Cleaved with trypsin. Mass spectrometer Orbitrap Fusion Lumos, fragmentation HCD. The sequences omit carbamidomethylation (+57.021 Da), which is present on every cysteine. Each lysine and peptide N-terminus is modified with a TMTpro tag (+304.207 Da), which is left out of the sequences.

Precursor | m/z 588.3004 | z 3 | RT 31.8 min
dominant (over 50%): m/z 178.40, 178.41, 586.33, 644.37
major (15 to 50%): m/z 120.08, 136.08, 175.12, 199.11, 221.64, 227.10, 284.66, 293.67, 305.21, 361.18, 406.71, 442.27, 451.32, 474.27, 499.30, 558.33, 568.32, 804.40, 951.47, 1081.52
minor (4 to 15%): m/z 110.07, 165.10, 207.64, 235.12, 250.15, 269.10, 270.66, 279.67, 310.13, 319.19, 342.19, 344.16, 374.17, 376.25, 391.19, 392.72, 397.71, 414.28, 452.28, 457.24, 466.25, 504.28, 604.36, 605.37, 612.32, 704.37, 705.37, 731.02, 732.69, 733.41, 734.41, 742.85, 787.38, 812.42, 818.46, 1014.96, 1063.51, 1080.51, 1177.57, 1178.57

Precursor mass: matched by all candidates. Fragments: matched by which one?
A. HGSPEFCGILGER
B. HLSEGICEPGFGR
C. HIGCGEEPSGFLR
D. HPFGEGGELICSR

A. How many b and y ions does each candidate match? 17 for A, 3 for B, 3 for C and 3 for D.

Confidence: 99%
Assignments:
imm H: 110.07
imm F: 120.08
y1: 175.12
int. PE-CO: 199.11
b1²⁺: 221.64
int. PE: 227.10
b2²⁺: 250.15
b3-H2O²⁺: 284.66
b3²⁺: 293.67
cleaved tag: 305.21
b4²⁺: 342.19
y3-NH3: 344.16
y3: 361.18
int. PEF: 374.17
b5-H2O²⁺: 397.71
b5²⁺: 406.71
a1: 414.28
b1: 442.27
y4-NH3: 457.24
y4: 474.27
b2: 499.30
a3: 558.33
b3-H2O: 568.32
b3: 586.33
y6: 644.37
y7-NH3: 787.38
y7: 804.40
b5: 812.42
y8: 951.47
y9: 1080.51
y9 M+1: 1081.52
y10: 1177.57
y10 M+1: 1178.57